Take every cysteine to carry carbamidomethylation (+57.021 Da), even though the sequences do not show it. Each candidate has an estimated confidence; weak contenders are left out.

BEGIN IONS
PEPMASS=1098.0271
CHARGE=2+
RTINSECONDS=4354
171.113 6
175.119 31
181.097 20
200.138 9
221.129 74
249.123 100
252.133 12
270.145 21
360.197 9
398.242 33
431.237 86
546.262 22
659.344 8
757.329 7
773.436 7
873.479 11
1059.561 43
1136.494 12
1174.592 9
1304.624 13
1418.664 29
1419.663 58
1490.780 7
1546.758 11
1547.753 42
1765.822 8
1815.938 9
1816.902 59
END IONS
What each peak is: 175.119 y1 +R; 360.197 y3 +GQ; 431.237 y4 +A; 546.262 y5 +D; 659.344 y6 +I; 873.479 y8 +TL; 1059.561 y9 +W; 1174.592 y10 +D; 1418.664 y12 +DE; 1546.758 y13 +K; 249.123 b2 +TF; 1136.494 b10; 221.129 a2; 200.138 int AK; 252.133 int PTA-H2O; 270.145 int PTA; 398.242 int PTAK
Likeliest peptide: TFMPTAKDEDWTLIDAGQR (confidence 99%)
Modifications: none
Theoretical neutral mass: 2194.0365 Da
Error: +1.4 ppm
Intensity explained: 69%
Bond coverage: 11 of 18
Residues whose order the peaks leave open: T1-F2, M3-A6, D8-E9, T12-L13, G17-Q18

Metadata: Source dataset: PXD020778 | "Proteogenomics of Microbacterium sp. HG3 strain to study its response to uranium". This sample is of Microbacterium sp. origin. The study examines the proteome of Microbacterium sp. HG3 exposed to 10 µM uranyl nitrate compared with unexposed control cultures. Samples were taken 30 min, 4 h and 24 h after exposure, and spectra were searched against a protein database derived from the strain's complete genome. Enzymatic digestion was performed using trypsin. Instrument | Q Exactive HF.